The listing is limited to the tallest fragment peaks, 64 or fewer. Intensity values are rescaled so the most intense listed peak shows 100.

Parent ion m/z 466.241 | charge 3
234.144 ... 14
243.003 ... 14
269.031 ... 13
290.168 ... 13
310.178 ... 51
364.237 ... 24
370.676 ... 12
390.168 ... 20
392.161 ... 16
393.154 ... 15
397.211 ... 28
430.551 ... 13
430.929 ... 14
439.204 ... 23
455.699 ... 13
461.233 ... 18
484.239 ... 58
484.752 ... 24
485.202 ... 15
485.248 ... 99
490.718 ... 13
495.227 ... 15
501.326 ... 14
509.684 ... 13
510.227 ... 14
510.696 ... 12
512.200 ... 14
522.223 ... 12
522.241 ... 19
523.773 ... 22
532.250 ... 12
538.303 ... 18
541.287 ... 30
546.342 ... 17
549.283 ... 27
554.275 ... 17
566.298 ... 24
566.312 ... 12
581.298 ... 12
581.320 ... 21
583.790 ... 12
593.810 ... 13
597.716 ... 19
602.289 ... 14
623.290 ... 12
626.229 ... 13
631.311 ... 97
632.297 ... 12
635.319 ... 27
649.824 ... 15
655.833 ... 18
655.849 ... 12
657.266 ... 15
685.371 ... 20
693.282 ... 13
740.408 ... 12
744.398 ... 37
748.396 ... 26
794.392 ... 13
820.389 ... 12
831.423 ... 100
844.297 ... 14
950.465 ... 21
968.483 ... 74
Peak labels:
y2 310.178
y3 397.211
y4 484.239
y5 631.311
y6 744.398
y7 831.423
y8 968.483
y8++ 484.752
y9++ 541.287
b5 566.298
y8-H2O 950.465
b6-H2O 635.319
b7-H2O 748.396
a5 538.303
int. ILH 364.237
int. FSSY 485.202
Best candidate: SDILHSIFSSYK [99%]
PTMs: none
Intensity explained: 45%
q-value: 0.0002
Protein: Importin-5 (IPO5, O00410)
Observed mass: 1395.701 Da
Termini: one end was not made by the enzyme
Stretches of unproven order: S1-I3, Y11-K12

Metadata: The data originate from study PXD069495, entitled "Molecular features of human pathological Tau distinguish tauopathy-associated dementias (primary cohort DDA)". Sample: Homo sapiens. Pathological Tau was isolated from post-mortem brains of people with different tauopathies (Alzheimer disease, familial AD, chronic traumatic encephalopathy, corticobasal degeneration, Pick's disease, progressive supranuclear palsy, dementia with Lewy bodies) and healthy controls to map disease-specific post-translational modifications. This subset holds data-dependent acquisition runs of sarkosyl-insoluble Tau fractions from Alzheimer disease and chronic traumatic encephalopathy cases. Sample details: material: cerebral cortex; clinical group: Alzheimer disease; extract: sarkosyl-insoluble fraction. Proteins were digested with trypsin. MS used: timsTOF Pro.